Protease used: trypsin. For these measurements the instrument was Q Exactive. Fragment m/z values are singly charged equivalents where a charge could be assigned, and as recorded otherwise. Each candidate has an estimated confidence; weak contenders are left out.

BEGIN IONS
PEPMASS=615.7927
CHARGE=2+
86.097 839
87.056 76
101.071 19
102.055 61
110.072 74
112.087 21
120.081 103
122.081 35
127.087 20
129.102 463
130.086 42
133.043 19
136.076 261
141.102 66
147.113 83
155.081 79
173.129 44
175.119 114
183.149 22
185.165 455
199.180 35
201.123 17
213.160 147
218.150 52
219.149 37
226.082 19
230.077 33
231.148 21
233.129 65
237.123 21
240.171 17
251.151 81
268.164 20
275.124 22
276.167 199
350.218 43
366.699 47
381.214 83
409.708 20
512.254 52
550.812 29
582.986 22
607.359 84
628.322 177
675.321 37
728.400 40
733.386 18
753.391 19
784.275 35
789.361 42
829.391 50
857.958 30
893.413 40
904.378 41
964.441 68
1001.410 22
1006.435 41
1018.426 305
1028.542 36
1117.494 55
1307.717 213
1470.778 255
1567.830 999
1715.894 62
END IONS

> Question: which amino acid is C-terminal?
That is lysine (K).

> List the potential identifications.
IVNDNYMYAK
Confidence: confident
Competing matches: none in contention

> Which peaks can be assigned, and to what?
86.097,Imm-L/I
87.056,Imm-N
129.102,y1-H2O+
130.086,y1-NH3+
136.076,Imm-Y
147.113,y1+
185.165,a2+
201.123,y2-NH3+
213.160,b2+
218.150,y2+
381.214,y3+
512.254,y4+
675.321,y5+
789.361,y6+
904.378,y7+
1001.410,y8-NH3+
1018.426,y8+
1117.494,y9+

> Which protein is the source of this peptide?
Nucleolar protein 56 (NEMVEDRAFT_v1g170437, A7SGM6), residues 204 to 213.

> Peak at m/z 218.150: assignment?
That peak, m/z 218.150, is y2+: the last 2 residues (AK), charge 1+.

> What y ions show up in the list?
y1, y2, y3, y4, y5, y6, y7, y8 and y9.